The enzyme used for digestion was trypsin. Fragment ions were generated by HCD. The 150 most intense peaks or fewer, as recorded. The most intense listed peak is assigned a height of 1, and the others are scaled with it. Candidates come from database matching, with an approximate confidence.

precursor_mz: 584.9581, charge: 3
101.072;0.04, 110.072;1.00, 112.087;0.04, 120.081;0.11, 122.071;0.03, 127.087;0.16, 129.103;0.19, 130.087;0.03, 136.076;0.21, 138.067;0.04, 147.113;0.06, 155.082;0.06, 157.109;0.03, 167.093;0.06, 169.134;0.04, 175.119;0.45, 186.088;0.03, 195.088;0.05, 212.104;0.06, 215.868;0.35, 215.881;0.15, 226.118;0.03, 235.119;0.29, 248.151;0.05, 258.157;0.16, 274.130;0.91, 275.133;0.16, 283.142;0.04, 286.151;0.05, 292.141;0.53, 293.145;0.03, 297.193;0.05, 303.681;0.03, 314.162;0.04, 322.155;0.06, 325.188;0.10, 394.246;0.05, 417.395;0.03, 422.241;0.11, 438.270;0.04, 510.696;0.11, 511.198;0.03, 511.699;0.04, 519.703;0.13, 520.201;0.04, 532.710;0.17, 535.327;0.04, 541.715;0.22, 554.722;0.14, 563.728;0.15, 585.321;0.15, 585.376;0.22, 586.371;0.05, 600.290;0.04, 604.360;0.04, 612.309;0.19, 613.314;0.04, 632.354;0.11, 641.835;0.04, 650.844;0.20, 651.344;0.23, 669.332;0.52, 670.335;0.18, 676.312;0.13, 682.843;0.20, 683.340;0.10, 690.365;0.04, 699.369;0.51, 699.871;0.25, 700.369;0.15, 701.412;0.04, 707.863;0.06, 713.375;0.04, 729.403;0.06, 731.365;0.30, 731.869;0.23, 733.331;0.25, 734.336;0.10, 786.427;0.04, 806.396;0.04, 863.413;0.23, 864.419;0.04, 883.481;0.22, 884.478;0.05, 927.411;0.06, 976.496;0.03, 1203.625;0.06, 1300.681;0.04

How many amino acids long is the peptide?
The peptide is 17 residues long.

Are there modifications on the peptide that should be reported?
Reportable modification: yes; oxidation on M16.

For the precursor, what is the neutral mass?
Neutral mass = 3 × (m/z − 1.00728) = 1751.852 Da.

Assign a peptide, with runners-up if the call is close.
GPHPPGGLLGHGPQEM(+15.99)R [high]

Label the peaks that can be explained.
mz,ion
110.07,H immonium
274.13,b3-H2O
292.14,b3
669.33,y6-CH4SO
699.37,y14-CH4SO^2+
175.12,y1
731.37,y14^2+
235.12,internal-PH
699.87,y14-CH4SO^2+ M+1
733.33,y6
731.87,y14^2+ M+1
651.34,y13-CH4SO^2+ M+1
863.41,y8-CH4SO
883.48,b10
650.84,y13-CH4SO^2+
682.84,y13^2+
612.31,y5-CH4SO
670.34,y6-CH4SO M+1
127.09,a2
258.16,y2-CH4SO
275.13,b3-H2O M+1
700.37,y14-CH4SO^2+ M+2
676.31,y5
422.24,internal-PPGGL
734.34,y6 M+1
325.19,internal-PGGL
683.34,y13^2+ M+1
927.41,y8
212.10,internal-PGG
322.16,y2
1203.63,y12-CH4SO
155.08,b2
167.09,internal-GH-CO
884.48,b10 M+1
195.09,internal-GH
806.40,y7-CH4SO
1300.68,y13-CH4SO
535.33,internal-PPGGLL
101.07,Q immonium
713.38,b8
112.09,R-NH3 immonium
438.27,internal-PGGLL
283.14,internal-GPQ
613.31,y5-CH4SO M+1
600.29,b7
864.42,y8-CH4SO M+1
976.50,y9-CH4SO
293.15,b3 M+1
157.11,y1-H2O
226.12,internal-PQ